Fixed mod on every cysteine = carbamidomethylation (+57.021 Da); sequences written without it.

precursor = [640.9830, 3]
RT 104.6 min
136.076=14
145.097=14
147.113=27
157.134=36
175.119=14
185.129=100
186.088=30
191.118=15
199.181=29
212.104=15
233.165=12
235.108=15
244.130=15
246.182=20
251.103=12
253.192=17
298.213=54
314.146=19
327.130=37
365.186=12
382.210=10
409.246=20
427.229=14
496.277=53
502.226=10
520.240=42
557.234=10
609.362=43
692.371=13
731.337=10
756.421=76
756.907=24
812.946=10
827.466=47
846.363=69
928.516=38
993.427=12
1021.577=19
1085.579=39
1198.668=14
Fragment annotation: 147.113 [y(1)], 246.182 [y(2)], 409.246 [y(3)], 496.277 [y(4)], 609.362 [y(5)], 827.466 [y(7)], 928.516 [y(8)], 244.130 [b(2)], 520.240 [b(4)], 731.337 [b(6)], 846.363 [b(7)], 993.427 [b(8)], 502.226 [b(4)-H2O], 212.104 [int. PN], 251.103 [int. SY], 327.130 [int. PND], 136.076 [immonium Y]
Candidate: KDFEPNDFTAFISYVK
Posterior probability: 99%
Calculated mass: 1919.9305 Da; Protein match: Uncharacterized protein UPF0065 (Pden_4404, A1BAC4); Protein positions: 130-145; Neutral mass: 1919.927 Da; Order not shown by the fragments: K1-D2, F3-E4, P5-N6, A10-F11
Probable second peptide in the scan: IALIGAGQIGGTLAHLAAM(+15.99)K, charge 3, m/z 641.37; its peaks: 185.129 [b(2)], 298.213 [b(3)], 365.186 [y(3)], 1085.579 [y(11)], 1198.668 [y(12)]

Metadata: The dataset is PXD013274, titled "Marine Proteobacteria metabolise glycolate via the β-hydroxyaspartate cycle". Source organism: Paracoccus denitrificans PD1222. Sample details: strain: PD1222; material: cells; time: mid-exponential phase; extract: SDS lysate, tryptic peptides (SP3). Digestion was done with trypsin. Instrument of acquisition: Q Exactive.